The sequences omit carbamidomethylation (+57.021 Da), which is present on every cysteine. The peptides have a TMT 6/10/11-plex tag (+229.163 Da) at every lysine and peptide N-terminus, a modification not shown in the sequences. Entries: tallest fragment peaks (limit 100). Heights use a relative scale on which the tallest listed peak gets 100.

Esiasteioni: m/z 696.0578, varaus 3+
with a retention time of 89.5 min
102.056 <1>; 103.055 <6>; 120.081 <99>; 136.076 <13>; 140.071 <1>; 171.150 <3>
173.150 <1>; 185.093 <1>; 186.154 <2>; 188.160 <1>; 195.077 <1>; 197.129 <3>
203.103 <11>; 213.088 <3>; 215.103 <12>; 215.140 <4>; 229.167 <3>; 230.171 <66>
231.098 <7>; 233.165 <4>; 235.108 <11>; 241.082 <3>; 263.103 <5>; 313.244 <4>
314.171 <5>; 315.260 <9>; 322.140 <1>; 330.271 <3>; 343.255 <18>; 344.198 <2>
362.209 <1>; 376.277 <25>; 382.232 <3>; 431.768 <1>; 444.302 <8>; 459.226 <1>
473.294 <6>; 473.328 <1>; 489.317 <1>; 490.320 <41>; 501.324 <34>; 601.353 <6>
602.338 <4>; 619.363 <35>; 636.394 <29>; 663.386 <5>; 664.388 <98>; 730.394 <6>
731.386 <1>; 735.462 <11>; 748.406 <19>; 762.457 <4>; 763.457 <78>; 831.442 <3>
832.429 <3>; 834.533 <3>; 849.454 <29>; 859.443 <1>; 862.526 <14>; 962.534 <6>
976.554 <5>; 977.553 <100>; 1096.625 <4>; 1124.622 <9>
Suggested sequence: ITGYVVDFLTEENK, 99%
Calculated monoisotopic mass: 2085.1400 Da
Mass error: +5.6 ppm
Explained intensity: 94%
Backbone bonds with an ion: 13 of 13
Observed mass: 2085.152 Da
Fragment annotation:
102.056	immonium E
120.081	immonium F
136.076	immonium Y
197.129	LT-H2O internal
203.103	TE-CO internal
213.088	TE-H2O internal
215.103	VD internal
215.140	LT internal
230.171	tag ion
231.098	TE internal
235.108	DF-CO internal
263.103	DF internal
314.171	VVD internal
315.260	a1
322.140	TGY internal
343.255	b1
362.209	YVV internal
376.277	y1
444.302	b2
473.294	y2-NH3
473.328	a3
490.320	y2
501.324	b3
601.353	y3-H2O
602.338	y3-NH3
619.363	y3
636.394	a4
664.388	b4
730.394	y4-H2O
731.386	y4-NH3
735.462	a5
748.406	y4
763.457	b5
831.442	y5-H2O
832.429	y5-NH3
834.533	a6
849.454	y5
862.526	b6
962.534	y6
977.553	b7
1096.625	a8
1124.622	b8

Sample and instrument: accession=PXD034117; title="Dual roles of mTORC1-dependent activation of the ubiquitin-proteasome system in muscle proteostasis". Organism: Mus musculus. Enzyme: trypsin. Instrument for these spectra: Q Exactive HF.